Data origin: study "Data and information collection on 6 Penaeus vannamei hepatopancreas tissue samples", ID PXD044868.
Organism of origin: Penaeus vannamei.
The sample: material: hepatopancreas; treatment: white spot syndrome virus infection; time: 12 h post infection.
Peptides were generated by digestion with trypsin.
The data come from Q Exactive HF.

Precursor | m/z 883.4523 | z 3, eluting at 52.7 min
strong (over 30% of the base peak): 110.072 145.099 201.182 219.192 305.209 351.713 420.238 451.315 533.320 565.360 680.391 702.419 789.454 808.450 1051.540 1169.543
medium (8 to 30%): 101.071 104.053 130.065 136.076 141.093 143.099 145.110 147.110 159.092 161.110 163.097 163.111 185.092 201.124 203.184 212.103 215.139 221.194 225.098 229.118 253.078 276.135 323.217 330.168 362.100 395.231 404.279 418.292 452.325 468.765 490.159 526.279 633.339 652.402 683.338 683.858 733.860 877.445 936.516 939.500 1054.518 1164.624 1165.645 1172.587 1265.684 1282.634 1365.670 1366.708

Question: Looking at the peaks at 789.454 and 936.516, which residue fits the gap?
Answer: A gap of 147.062 fits phenylalanine (F), residue mass 147.068.

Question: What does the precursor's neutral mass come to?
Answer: 2647.335 Da [(m/z − 1.00728) × 3].

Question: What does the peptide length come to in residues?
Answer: 17 residues in total.

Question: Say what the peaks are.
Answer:
451.315 y1+
565.360 y2+
702.419 y3+
351.713 y3++
789.454 y4+
395.231 y4++
936.516 y5+
468.765 y5++
1051.540 y6+
526.279 y6++
1164.624 y7+
1265.684 y8+
633.339 y8++
1366.708 y9+
683.858 y9++
420.238 b1+
533.320 b2+
680.391 b3+
808.450 b4+
939.500 b5+
1054.518 b6+
1169.543 b7+
1282.634 b8+
1365.670 b9-H2O+
652.402 a3+
877.445 precursor-H2O+++
201.124 int DL-CO
215.139 int LT
225.098 int SH
229.118 int DL
276.135 int FQ
330.168 int DLT
362.100 int MDD
490.159 int QMDD
101.071 Imm-Q
104.053 Imm-M
110.072 Imm-H

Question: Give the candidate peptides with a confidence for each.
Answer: (itraq8)-DLFQMDDLTTLDFSHNK(itraq8) [99%]

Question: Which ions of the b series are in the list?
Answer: b1, b2, b3, b4, b5, b6, b7 and b8.